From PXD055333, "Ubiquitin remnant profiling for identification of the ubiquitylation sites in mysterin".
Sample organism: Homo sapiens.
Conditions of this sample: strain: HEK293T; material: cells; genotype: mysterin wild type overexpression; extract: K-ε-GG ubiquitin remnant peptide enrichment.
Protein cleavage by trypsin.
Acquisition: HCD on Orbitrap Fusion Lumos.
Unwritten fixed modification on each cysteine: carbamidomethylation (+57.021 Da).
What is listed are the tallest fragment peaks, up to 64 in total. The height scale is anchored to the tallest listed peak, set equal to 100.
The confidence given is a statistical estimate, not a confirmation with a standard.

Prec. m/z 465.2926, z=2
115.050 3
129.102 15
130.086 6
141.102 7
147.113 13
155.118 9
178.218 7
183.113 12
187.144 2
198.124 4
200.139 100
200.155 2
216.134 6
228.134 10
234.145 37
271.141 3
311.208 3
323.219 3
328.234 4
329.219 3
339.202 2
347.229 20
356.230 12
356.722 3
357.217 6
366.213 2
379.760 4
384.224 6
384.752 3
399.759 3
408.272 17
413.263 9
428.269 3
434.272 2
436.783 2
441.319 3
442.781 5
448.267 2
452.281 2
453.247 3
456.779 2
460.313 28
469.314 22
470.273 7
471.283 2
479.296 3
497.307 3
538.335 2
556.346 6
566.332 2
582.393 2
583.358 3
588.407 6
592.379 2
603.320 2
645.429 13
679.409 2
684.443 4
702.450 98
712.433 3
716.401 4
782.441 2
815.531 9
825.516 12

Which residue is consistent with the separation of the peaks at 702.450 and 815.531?
The two peaks differ by 113.081; this matches leucine or isoleucine (L/I), residue mass 113.084.

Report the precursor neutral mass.
In daltons, 928.571, from (m/z − 1.00728) × 2.

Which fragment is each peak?
y1-H2O = 129.102; y1-NH3 = 130.086; y1 = 147.113; a2 = 200.139; y2-H2O = 216.134; b2 = 228.134; y2 = 234.145; int IK[GG]-CO = 328.234; y3-H2O = 329.219; y3 = 347.229; int IK[GG] = 356.230; y6-NH3²⁺ = 399.759; y6²⁺ = 408.272; b3-NH3 = 453.247; precursor-NH3²⁺ = 456.779; y4 = 460.313; int IK[GG]I = 469.314; b3 = 470.273; int K[GG]IIS = 556.346; b4-NH3 = 566.332; int IK[GG]II = 582.393; b4 = 583.358; b5-NH3 = 679.409; y5-H2O = 684.443; y5 = 702.450; y6 = 815.531

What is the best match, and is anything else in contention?
NIK[GG]IISK (confident, 99%)

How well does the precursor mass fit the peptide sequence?
Error in ppm: +0.1 (calculated m/z 465.2926).

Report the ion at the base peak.
m/z 200.139 represents a2, namely the first 2 residues (NI), charge 1+, minus CO.

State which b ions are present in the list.
b2, b3 and b4.